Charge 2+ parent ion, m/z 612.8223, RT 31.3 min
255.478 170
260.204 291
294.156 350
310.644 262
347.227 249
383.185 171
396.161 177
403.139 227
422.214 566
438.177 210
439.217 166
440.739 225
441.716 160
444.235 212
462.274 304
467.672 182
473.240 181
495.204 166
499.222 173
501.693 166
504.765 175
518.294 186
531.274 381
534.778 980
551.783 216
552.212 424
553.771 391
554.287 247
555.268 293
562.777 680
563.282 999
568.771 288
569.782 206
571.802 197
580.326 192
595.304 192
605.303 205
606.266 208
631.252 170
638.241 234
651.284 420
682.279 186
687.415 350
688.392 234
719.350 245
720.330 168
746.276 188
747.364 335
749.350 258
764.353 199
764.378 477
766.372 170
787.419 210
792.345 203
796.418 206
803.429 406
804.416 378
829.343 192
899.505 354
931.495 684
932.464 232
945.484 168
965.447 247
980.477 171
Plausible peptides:
  VGHQDNLNSLK (confidence 0.99)
Elemental formula: C51H85N17O18; Monoisotopic mass: 1223.6258 Da; Mass error: +3.4 ppm; Explained intensity: 32%; From protein: Protoporphyrinogen oxidase (hem14, Q10062); Protein's organism: Schizosaccharomyces pombe; Observed mass: 1223.630 Da; Order not shown by the fragments: L10-K11
Annotated peaks: 347.23 [y3 +SLK], 688.39 [y6 +NLN], 803.43 [y7 +D], 931.50 [y8 +Q], 534.78 [y9^2 +H], 563.28 [y10^2 +G], 294.16 [b3 +VGH], 422.21 [b4 +Q], 651.28 [b6 +DN], 764.38 [b7 +L], 965.45 [b9 +NS], 554.29 [y10-H2O^2]

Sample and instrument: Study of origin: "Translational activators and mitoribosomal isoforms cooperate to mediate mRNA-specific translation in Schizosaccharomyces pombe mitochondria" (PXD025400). This one is from Schizosaccharomyces pombe 927. Experimental condition: material: mitochondria; extract: anti-cMyc immunoprecipitate. For digestion, trypsin was used. Instrument | timsTOF Pro.